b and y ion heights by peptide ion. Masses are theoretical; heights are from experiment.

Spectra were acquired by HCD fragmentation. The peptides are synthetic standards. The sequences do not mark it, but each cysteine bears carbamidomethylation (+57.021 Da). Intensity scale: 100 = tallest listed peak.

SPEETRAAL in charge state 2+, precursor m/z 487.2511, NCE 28
1. [132.102] 7 = y1
2. [185.092] 20 = b2
3. [203.139] 3 = y2
4. [274.176] 1 = y3
5. [314.135] 8 = b3
6. [350.667] 2 = b6^2
7. [386.185] 6 = b7^2
8. [395.209] 1 = y7^2
9. [421.704] 15 = b8^2
10. [430.277] 4 = y4
11. [443.177] 4 = b4
12. [443.735] 100 = y8^2
13. [531.325] 19 = y5
14. [544.225] 1 = b5
15. [660.367] 28 = y6
16. [700.326] 2 = b6
17. [789.410] 45 = y7
18. [842.400] 5 = b8
19. [886.463] 4 = y8

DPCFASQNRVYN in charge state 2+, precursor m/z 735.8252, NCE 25
1. [133.061] 20 = y1
2. [213.087] 12 = b2
3. [296.124] 67 = y2
4. [373.118] 79 = b3
5. [395.193] 6 = y3
6. [520.186] 42 = b4
7. [538.733] 41 = b9^2
8. [549.770] 5 = y9^2
9. [551.294] 12 = y4
10. [588.267] 62 = b10^2
11. [591.223] 60 = b5
12. [629.785] 19 = y10^2
13. [665.337] 33 = y5
14. [669.798] 71 = b11^2
15. [678.312] 40 = y11^2
16. [793.395] 24 = y6
17. [806.314] 5 = b7
18. [880.427] 88 = y7
19. [920.357] 3 = b8
20. [951.464] 100 = y8
21. [1076.458] 10 = b9
22. [1098.533] 47 = y9
23. [1175.526] 39 = b10
24. [1258.563] 12 = y10
25. [1338.590] 4 = b11

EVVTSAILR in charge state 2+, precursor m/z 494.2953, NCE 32
1. [175.119] 18 = y1
2. [229.118] 28 = b2
3. [288.203] 8 = y2
4. [328.187] 3 = b3
5. [330.706] 1 = y6^2
6. [401.287] 10 = y3
7. [472.324] 22 = y4
8. [559.356] 63 = y5
9. [660.404] 100 = y6
10. [759.472] 72 = y7
11. [858.541] 1 = y8

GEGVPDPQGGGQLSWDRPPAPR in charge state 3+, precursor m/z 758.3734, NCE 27
1. [175.119] 1 = y1
2. [187.071] 7 = b2
3. [244.093] 19 = b3
4. [343.161] 12 = b4
5. [343.209] 1 = y3
6. [347.211] 2 = y6^2
7. [537.314] 1 = y5
8. [555.241] 1 = b6
9. [693.415] 3 = y6
10. [718.873] 1 = y13^2
11. [747.384] 10 = y14^2
12. [780.352] 1 = b8
13. [811.413] 3 = y15^2
14. [859.940] 61 = y16^2
15. [917.429] 4 = b18^2
16. [917.453] 4 = y17^2
17. [965.980] 100 = y18^2
18. [1044.025] 2 = y20^2

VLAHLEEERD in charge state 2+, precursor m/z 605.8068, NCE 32
1. [134.045] 43 = y1
2. [213.160] 43 = b2
3. [419.188] 28 = y3
4. [421.256] 28 = b4
5. [464.212] 95 = y7^2
6. [499.731] 65 = y8^2
7. [556.273] 33 = y9^2
8. [677.274] 54 = y5
9. [790.358] 100 = y6
10. [927.417] 46 = y7
11. [998.454] 72 = y8

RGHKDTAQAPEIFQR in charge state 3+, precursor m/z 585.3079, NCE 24
1. [175.119] 3 = y1
2. [297.659] 3 = b5^2
3. [348.183] 3 = b6^2
4. [351.189] 3 = b3
5. [383.701] 14 = b7^2
6. [395.216] 55 = y6^2
7. [430.735] 7 = y7^2
8. [447.731] 32 = b8^2
9. [450.246] 6 = y3
10. [479.284] 2 = b4
11. [483.249] 100 = b9^2
12. [531.776] 3 = b10^2
13. [563.330] 8 = y4
14. [594.311] 4 = b5
15. [596.297] 5 = b11^2
16. [652.839] 4 = b12^2
17. [692.373] 4 = y5
18. [702.367] 2 = y12^2
19. [726.373] 2 = b13^2
20. [766.395] 6 = b7
21. [789.425] 84 = y6
22. [860.462] 21 = y7
23. [894.454] 5 = b8
24. [965.491] 19 = b9
25. [988.521] 10 = y8

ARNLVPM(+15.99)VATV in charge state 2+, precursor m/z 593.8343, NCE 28
1. [118.086] 2 = y1
2. [219.134] 22 = y2
3. [228.146] 1 = b2
4. [277.674] 1 = b5^2
5. [290.171] 2 = y3
6. [326.200] 6 = b6^2
7. [342.188] 1 = b3
8. [389.239] 1 = y4
9. [399.718] 24 = b7^2
10. [449.252] 25 = b8^2
11. [455.272] 4 = b4
12. [484.771] 10 = b9^2
13. [535.295] 9 = b10^2
14. [536.275] 1 = y5
15. [554.341] 100 = b5
16. [633.328] 25 = y6
17. [651.394] 1 = b6
18. [732.396] 1 = y7
19. [798.429] 26 = b7
20. [897.497] 17 = b8
21. [968.535] 24 = b9
22. [1069.582] 2 = b10